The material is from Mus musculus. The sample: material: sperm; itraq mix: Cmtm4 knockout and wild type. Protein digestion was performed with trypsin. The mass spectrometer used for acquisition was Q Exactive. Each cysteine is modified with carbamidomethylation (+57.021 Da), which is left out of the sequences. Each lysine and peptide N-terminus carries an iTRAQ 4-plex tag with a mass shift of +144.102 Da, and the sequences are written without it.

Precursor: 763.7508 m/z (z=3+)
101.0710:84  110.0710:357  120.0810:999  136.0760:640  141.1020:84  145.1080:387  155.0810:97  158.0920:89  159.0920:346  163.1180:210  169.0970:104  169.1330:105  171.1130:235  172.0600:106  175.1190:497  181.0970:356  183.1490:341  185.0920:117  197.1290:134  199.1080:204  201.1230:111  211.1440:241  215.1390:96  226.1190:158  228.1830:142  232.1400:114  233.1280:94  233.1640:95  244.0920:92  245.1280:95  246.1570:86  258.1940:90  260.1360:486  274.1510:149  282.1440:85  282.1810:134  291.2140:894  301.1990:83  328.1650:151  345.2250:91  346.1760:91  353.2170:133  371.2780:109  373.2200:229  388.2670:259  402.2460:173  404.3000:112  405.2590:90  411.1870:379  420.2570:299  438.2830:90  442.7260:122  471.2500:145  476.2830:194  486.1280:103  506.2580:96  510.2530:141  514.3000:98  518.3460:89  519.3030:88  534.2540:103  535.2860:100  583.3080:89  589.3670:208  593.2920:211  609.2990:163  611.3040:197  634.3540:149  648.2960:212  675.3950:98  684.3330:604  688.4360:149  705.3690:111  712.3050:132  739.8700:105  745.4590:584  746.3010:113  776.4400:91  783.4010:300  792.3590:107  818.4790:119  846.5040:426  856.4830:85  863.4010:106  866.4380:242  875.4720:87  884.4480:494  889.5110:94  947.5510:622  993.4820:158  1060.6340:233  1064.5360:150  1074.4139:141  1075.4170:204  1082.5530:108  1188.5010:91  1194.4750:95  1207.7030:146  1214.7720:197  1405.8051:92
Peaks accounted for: 175.1190: y1 +R | 476.2830: y4 +STL | 589.3670: y5 +L | 688.4360: y6 +V | 745.4590: y7 +G | 846.5040: y8 +T | 947.5510: y9 +T | 1060.6340: y10 +L | 1207.7030: y11 +F | 1405.8051: y13 +PT | 274.1510: b1 +E | 684.3330: b5 | 783.4010: b6 +V | 884.4480: b7 +T | 1082.5530: b9 +PT | 158.0920: y1-17 | 866.4380: b7-18 | 1064.5360: b9-18 | 246.1570: a1 | 328.1650: int PTF-18 | 346.1760: int PTF | 411.1870: int PPTD | 510.2530: int PPTDV | 611.3040: int PPTDVT | 120.0810: F immonium | 145.1080: whole tag
Candidate sequences: {"EPPTDVTPTFLTTGVLSTLR": "near certain"}
PTMs: only the fixed ones
Chemical formula: C100[13C]3H169N24[15N]O33
Calculated mass: 2288.2386 Da
Matched intensity: 39%
Bond coverage: 13 of 19
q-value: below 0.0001
Source protein: GMP synthase [glutamine-hydrolyzing] (Gmps, Q3THK7)
Protein's organism: Mus musculus